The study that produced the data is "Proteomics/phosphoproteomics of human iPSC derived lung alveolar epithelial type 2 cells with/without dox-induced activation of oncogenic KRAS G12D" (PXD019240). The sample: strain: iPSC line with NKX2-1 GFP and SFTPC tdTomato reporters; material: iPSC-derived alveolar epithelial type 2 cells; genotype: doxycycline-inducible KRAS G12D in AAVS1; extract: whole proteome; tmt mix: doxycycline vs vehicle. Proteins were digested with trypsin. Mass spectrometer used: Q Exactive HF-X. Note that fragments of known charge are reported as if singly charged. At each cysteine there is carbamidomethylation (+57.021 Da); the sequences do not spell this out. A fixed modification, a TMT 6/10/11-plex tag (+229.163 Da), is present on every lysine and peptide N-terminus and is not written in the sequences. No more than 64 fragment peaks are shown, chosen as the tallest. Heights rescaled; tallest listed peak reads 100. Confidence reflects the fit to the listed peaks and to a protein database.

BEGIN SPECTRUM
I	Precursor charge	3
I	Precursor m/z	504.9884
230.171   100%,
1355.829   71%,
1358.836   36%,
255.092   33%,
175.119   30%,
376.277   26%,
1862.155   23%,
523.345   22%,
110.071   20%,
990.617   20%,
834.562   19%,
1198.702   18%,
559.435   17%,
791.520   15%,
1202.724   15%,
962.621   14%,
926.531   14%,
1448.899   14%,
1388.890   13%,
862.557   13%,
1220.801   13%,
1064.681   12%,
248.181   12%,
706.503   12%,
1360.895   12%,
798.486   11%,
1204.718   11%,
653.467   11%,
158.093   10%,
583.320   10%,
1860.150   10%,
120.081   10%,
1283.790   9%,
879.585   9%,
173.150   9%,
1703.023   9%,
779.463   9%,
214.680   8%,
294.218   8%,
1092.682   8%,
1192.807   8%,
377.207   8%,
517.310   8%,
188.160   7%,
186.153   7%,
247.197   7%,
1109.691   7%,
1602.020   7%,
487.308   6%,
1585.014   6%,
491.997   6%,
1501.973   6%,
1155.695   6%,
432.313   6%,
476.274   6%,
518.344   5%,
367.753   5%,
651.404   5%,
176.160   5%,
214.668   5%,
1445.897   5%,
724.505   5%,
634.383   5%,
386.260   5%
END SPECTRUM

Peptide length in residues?
Residues: 7.

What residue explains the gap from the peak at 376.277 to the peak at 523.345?
Delta = 147.068; match: phenylalanine (F) (residue mass 147.068).

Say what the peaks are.
y1 at 376.28; y2 at 523.35; y3 at 651.40; y5 at 779.46; y6 at 926.53; b1^2 at 294.22; b2^2 at 367.75; b3 at 791.52; b4 at 862.56; b5 at 990.62; y3-NH3 at 634.38; a1 at 559.44; a2 at 706.50; a4 at 834.56; a5 at 962.62; imm(F) at 120.08; cleaved tag at 230.17

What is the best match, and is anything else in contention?
KFGAQFK
How sure: 0.99

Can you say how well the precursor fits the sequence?
Since the calculated m/z is 504.9884, the error works out to +0.1 ppm.